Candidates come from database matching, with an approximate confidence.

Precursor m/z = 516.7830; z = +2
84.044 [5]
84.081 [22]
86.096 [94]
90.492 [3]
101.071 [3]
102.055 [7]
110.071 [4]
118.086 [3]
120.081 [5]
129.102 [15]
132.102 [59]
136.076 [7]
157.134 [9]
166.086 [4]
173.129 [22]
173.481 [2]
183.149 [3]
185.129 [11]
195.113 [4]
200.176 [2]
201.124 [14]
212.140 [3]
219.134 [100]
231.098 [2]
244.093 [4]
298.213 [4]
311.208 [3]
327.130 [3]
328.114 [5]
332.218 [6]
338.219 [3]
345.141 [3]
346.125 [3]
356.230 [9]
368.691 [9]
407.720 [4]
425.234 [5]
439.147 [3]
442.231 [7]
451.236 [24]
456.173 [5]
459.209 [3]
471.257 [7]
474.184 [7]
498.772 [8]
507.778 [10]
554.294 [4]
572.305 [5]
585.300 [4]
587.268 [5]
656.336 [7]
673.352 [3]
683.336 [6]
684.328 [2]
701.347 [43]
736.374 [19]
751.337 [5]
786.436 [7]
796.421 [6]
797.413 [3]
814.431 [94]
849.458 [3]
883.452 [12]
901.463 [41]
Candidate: KVQDTEISL 0.99
Modifications: none | Molecular formula: C44H77N11O17 | Taxon: Homo sapiens | Observed mass: 1031.551 Da
Annotation: 84.044 [imm(E-H2O)], 84.081 [imm(K-NH3)], 86.096 [imm(L/I)], 101.071 [imm(Q)], 102.055 [imm(E)], 132.102 [y1], 200.176 [a2], 201.124 [y2-H2O], 219.134 [y2], 231.098 [int. TE], 244.093 [int. QD], 327.130 [int. QDT-H2O], 328.114 [int. DTE-H2O], 332.218 [y3], 338.219 [b3-H2O], 345.141 [int. QDT], 346.125 [int. DTE], 356.230 [b3], 407.720 [b7 2+], 442.231 [b8-H2O 2+], 451.236 [b8 2+], 459.209 [int. DTEI], 471.257 [b4], 474.184 [int. QDTE], 507.778 [parent-H2O 2+], 554.294 [b5-H2O], 572.305 [b5], 673.352 [a6], 683.336 [b6-H2O], 701.347 [b6], 786.436 [a7], 796.421 [b7-H2O], 814.431 [b7], 883.452 [b8-H2O], 901.463 [b8]

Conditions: Origin (species): Homo sapiens. No protease digestion was performed before the peptides were measured. Note that the data were acquired on Orbitrap Fusion with HCD fragmentation.